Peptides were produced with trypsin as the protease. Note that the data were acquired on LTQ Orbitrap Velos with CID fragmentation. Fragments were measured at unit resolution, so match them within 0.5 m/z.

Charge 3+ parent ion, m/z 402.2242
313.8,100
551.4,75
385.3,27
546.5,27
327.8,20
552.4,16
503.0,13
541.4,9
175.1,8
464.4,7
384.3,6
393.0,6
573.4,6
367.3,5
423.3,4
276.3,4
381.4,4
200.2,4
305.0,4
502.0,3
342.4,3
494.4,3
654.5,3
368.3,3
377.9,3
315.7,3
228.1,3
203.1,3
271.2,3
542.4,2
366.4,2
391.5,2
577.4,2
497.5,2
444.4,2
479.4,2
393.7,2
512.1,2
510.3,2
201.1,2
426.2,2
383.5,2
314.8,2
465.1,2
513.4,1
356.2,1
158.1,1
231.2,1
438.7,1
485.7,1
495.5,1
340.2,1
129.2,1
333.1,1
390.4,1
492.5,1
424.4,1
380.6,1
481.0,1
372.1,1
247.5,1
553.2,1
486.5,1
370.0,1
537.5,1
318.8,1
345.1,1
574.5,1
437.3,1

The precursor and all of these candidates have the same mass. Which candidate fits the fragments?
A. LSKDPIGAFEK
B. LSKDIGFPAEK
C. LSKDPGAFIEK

A fits best.

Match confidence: 99%
Identified fragments: 423.3 [y3] | 494.4 [y4] | 551.4 [y5] | 381.4 [y7^2] | 503.0 [y9^2] | 546.5 [y10^2] | 541.4 [b5] | 271.2 [b5^2] | 654.5 [b6] | 327.8 [b6^2] | 424.4 [y3 isotope] | 495.5 [y4 isotope] | 542.4 [b5 isotope] | 552.4 [y5 isotope]